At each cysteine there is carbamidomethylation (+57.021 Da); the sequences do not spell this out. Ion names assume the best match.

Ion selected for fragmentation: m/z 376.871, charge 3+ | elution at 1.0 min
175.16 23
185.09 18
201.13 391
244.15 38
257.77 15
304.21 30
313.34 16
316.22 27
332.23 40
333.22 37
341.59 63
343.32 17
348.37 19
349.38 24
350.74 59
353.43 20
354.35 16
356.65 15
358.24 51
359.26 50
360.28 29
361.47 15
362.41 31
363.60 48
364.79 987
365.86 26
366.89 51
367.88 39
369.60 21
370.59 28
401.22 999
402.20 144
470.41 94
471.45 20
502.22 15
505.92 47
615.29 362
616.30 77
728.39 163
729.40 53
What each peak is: 175.16: y1, 201.13: y3++, 304.21: y2, 364.79: b6++, 401.22: y3, 402.20: y3 13C, 502.22: b4, 615.29: b5, 616.30: b5 13C, 728.39: b6, 729.40: b6 13C
Top hit: LQMELIPER
Confidence: fairly confident
Chemical formula: C49H85N13O15S | Calculated monoisotopic mass: 1127.6009 Da | Matched intensity: 77% | Stretches of unproven order: L1-E4

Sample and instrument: The digest was prepared with trypsin. Measurements were performed with LTQ Orbitrap Velos as the instrument. Fragments were measured at unit resolution, so match them within 0.5 m/z.